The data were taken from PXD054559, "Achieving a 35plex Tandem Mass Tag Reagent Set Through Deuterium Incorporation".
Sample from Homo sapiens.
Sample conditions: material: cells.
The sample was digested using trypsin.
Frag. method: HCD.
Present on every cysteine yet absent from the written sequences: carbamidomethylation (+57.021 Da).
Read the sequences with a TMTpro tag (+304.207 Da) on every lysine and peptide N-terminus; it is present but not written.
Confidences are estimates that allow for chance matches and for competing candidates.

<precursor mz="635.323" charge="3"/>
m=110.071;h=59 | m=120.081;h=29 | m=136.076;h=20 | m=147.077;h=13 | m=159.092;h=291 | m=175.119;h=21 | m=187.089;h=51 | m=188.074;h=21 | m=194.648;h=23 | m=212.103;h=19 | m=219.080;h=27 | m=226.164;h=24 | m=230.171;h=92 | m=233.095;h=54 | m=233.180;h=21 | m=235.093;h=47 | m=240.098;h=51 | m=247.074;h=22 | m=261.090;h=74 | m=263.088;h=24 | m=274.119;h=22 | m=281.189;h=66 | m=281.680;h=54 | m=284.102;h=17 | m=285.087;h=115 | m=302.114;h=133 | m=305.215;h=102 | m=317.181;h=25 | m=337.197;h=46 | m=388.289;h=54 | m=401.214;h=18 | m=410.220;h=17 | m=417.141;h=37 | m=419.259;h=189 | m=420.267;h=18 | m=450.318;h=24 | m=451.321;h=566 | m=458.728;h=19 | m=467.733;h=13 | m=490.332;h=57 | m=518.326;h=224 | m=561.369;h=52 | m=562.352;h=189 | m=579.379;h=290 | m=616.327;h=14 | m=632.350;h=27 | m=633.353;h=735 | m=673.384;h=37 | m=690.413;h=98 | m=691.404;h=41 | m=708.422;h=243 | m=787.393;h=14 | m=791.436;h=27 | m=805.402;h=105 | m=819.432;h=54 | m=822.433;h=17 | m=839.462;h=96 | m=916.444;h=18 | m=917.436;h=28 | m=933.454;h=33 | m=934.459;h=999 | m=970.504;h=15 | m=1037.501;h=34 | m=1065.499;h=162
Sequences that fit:
1. NVDWDMMEQK | 0.99
Calculated mass: 1902.9465 Da; Intensity explained: 82%; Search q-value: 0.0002; From protein: Protein kinase C iota type (PRKCI, P41743); Protein positions: 524-533; Species: Homo sapiens; Stretches of unproven order: none
Annotated peaks: 159.092 -> immonium W; 219.080 -> internal-DM-CO; 226.164 -> y1++; 233.095 -> internal-ME-CO; 235.093 -> internal-MM-CO; 247.074 -> internal-DM; 261.090 -> internal-ME; 263.088 -> internal-MM; 274.119 -> internal-DW-CO; 281.680 -> y2-NH3++; 302.114 -> internal-DW; 305.215 -> tag ion; 417.141 -> internal-DWD; 419.259 -> b1; 451.321 -> y1; 490.332 -> a2; 518.326 -> b2; 561.369 -> y2-H2O; 562.352 -> y2-NH3; 579.379 -> y2; 616.327 -> b3-NH3; 633.353 -> b3; 690.413 -> y3-H2O; 708.422 -> y3; 791.436 -> a4; 819.432 -> b4; 822.433 -> y4-NH3; 839.462 -> y4; 916.444 -> b5-H2O; 917.436 -> b5-NH3; 934.459 -> b5; 970.504 -> y5; 1037.501 -> a6; 1065.499 -> b6